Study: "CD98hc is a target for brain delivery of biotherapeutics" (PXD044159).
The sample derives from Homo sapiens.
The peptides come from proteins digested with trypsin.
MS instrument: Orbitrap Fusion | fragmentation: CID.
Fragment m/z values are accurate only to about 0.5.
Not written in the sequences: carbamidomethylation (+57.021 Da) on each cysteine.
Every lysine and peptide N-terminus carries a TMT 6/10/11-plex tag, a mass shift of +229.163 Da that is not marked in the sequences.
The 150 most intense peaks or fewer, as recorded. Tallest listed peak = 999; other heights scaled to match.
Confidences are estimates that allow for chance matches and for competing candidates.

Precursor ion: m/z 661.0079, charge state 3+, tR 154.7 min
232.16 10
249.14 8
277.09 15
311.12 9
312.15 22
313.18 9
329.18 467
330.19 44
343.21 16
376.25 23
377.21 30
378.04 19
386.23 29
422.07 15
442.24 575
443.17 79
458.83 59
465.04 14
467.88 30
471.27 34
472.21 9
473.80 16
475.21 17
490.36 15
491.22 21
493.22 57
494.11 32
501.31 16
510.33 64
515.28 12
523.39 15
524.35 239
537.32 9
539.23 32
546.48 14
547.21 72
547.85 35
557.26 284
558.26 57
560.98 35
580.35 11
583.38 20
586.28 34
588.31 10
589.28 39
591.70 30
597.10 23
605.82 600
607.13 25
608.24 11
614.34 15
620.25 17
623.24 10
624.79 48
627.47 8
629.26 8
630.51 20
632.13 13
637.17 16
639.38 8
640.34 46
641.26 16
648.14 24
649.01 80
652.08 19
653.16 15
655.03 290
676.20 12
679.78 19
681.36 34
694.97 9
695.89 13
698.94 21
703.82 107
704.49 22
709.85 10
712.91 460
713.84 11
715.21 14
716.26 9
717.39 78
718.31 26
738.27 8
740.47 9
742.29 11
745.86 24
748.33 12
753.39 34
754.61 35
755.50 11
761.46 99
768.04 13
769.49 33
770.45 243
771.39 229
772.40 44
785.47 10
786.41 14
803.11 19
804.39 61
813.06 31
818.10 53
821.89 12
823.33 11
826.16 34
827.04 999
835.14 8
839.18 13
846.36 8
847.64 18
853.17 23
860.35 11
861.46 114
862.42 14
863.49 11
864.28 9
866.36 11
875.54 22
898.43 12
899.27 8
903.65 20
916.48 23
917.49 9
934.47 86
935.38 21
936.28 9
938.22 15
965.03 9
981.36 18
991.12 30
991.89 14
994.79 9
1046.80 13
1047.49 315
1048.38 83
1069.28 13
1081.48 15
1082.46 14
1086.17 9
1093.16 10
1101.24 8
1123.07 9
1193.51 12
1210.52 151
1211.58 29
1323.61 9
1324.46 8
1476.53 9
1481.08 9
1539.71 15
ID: IQDMSGWYLTDLPGR (0.99)
Chemical formula: C86[13C]4H138N21[15N]O26S | Error: +2.1 ppm | Share of listed intensity explained: 72% | Backbone bonds with an ion: 11 of 14 | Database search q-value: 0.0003
Annotated peaks: 312.15 y3-NH3; 329.18 y3; 377.21 y7-H2O(2+); 386.23 y7(2+); 442.24 y4; 443.17 y4 M+1; 467.88 y8(2+); 471.27 b2; 472.21 b2 M+1; 524.35 b7(2+); 539.23 y5-H2O; 557.26 y5; 560.98 y9(2+); 586.28 b3; 589.28 y10(2+); 605.82 b8(2+); 640.34 y6-H2O; 641.26 y6-H2O M+1; 655.03 p-H2O(3+); 703.82 b10-H2O(2+); 712.91 b10(2+); 717.39 b4; 718.31 b4 M+1; 753.39 y7-H2O; 761.46 b11-H2O(2+); 770.45 b11(2+); 804.39 b5; 827.04 b12(2+); 861.46 b6; 862.42 b6 M+1; 875.54 b13(2+); 916.48 y8-H2O; 917.49 y8-H2O M+1; 934.47 y8; 935.38 y8 M+1; 1047.49 b7; 1048.38 b7 M+1; 1210.52 b8; 1211.58 b8 M+1